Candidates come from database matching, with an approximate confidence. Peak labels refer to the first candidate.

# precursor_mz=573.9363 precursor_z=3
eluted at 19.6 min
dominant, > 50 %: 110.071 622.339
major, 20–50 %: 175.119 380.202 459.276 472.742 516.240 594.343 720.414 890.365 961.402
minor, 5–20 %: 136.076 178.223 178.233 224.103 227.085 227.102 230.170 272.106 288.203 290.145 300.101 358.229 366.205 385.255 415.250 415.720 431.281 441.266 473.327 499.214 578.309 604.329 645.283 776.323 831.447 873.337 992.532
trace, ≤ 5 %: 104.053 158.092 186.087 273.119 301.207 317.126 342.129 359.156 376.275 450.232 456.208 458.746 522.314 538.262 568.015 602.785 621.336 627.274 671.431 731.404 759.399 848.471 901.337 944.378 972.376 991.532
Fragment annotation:
y1 +R: 175.12
y2 +D: 290.15
y4 +PE: 516.24
y5 +E: 645.28
y6 +M: 776.32
y7 +N: 890.37
y8 +A: 961.40
b1 +(+229.16)-A: 301.21
b2 +G: 358.23
b3 +T: 459.28
b4 +Y: 622.34
b5 +H: 759.40
b5(2+): 380.20
b6(2+) +A: 415.72
b7(2+) +N: 472.74
b8(2+) +M: 538.26
b9(2+) +E: 602.79
y1-NH3: 158.09
y2-NH3: 273.12
y4-NH3: 499.21
y5-H2O: 627.27
y7-NH3: 873.34
y8-NH3: 944.38
b3-H2O: 441.27
b4-H2O: 604.33
a3: 431.28
a4: 594.34
a5: 731.40
int(AN): 186.09
int(EP): 227.10
int(ANM): 317.13
int(PED): 342.13
imm. M: 104.05
imm. H: 110.07
imm. Y: 136.08
cleaved tag: 230.17
Proposed sequence: (+229.16)-AGTYHANMEPEDR [0.99]
Calculated monoisotopic mass: 1718.7885 Da
Precursor error: -0.8 ppm
Intensity explained: 79%
Backbone bonds with an ion: 11 of 12
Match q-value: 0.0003

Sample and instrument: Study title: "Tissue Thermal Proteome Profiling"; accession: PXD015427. Material from Rattus norvegicus was analysed. The protease here was trypsin. The instrument was Q Exactive, and the fragmentation method was HCD.